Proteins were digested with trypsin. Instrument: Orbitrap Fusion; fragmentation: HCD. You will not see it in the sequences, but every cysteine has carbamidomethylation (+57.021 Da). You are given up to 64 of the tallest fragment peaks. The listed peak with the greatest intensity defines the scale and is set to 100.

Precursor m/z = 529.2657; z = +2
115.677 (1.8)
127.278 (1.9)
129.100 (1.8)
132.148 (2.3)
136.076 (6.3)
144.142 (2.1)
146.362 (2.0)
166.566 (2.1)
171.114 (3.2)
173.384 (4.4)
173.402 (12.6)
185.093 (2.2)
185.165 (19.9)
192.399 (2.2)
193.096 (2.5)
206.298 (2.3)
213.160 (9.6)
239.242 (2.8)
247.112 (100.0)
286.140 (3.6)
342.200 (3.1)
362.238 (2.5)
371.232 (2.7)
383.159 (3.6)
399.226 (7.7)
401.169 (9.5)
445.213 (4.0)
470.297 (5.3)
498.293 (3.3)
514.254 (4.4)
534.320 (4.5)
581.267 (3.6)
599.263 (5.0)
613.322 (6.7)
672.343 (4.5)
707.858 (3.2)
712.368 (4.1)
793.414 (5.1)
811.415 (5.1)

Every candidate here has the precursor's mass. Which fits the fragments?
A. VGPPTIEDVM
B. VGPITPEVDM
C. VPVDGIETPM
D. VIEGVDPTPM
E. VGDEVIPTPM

Answer: D

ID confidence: very strong
Peaks accounted for: 185.165 = a2+; 213.160 = b2+; 247.112 = y2+; 286.140 = internal EGV; 342.200 = b3+; 371.232 = a4+; 399.226 = b4+; 401.169 = internal EGVD; 445.213 = y4+; 470.297 = a5+; 498.293 = b5+; 613.322 = b6+; 793.414 = b8-H2O+; 811.415 = b8+